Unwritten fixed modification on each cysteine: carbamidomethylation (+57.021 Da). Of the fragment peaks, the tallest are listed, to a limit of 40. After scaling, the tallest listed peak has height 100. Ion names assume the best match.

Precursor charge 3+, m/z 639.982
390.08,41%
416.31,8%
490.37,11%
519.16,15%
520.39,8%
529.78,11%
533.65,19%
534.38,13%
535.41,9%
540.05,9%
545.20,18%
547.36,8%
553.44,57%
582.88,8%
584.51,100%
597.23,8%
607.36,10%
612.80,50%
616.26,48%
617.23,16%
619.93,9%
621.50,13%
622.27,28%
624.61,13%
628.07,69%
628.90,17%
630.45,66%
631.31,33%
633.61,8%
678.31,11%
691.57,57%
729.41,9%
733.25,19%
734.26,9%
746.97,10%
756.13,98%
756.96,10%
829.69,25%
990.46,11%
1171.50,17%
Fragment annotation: 416.31 -> y4 | 545.20 -> y5 | 616.26 -> y6 | 729.41 -> y7 | 490.37 -> y9^2 | 533.65 -> y10^2 | 584.51 -> y11^2 | 691.57 -> y13^2 | 756.13 -> y14^2 | 597.23 -> y16^3 | 829.69 -> b15^2 | 746.97 -> y14-H2O^2 | 519.16 -> b4-H2O | 733.25 -> b6-H2O | 529.78 -> b9-H2O^2 | 1171.50 -> b10-H2O | 678.31 -> b12-H2O^2 | 390.08 -> y11^3 or b3-H2O | 617.23 -> y6+i | 734.26 -> b6-H2O+i
Proposed sequence: EM(+15.99)MEDVTSHLLAEGVLK
Certainty: 0.50
Runners-up: EMM(+15.99)EDVTSHLLAEGVLK [0.50]
Species: Ceratopteris richardii
Observed mass: 1916.924 Da

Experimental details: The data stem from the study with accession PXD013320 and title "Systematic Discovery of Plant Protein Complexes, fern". The sample originates from Ceratopteris richardii. Native protein complexes of fern (Ceratopteris richardii) frond extract were separated by size exclusion chromatography to profile co-fractionating proteins. Runs are consecutive fractions of a single separation, with no treatment comparison. Recorded for this sample: run type: fraction series; material: frond extract; extract: native extract, size exclusion chromatography. Protease used: trypsin. Which instrument? Orbitrap Fusion. Fragment masses are of low resolution, good to about 0.5 m/z.